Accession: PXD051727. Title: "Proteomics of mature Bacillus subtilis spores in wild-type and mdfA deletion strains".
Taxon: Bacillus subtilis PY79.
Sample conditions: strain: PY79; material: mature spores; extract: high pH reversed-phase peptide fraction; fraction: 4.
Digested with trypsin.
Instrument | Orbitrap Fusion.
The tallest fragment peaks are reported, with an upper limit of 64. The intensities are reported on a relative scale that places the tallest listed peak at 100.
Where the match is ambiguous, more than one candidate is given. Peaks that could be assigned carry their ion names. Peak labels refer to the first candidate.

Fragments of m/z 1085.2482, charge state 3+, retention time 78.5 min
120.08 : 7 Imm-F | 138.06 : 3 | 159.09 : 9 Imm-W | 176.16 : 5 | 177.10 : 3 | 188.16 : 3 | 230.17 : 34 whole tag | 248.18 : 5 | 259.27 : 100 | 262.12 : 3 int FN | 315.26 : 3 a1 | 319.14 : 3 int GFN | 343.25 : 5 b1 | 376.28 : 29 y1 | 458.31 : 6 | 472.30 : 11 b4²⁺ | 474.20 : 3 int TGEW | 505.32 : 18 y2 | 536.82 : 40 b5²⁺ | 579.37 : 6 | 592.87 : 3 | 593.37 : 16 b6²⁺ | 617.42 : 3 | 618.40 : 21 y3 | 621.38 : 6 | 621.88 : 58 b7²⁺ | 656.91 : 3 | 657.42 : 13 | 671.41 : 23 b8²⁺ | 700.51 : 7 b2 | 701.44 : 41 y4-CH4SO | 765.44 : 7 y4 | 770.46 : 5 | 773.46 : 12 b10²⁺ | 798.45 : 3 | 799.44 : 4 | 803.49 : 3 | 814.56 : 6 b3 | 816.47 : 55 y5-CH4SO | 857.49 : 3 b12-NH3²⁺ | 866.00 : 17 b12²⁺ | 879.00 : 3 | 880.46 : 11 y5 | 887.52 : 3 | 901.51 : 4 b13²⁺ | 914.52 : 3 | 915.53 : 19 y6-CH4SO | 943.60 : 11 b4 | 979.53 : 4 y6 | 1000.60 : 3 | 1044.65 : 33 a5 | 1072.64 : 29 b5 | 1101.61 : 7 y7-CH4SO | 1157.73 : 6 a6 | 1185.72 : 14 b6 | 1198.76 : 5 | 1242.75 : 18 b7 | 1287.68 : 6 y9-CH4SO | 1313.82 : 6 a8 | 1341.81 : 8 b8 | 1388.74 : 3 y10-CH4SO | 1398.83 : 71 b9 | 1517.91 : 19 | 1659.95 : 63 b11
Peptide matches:
1. (+229.16)-LK(+229.16)NEEIGVGFNAATGEWVN(+0.98)M(+15.99)IEK(+229.16) - near certain, 99%
Elemental formula: C137[13C]12H236N31[15N]3O44S | Theoretical neutral mass: 3252.7309 Da | Mass error: -2.5 ppm | Explained intensity: 78% | Cleavages seen: 19 of 22 | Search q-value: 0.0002 | Protein match: Chaperonin GroEL (groEL, P28598) | Protein positions: 466-488 | Observed mass: 3252.723 Da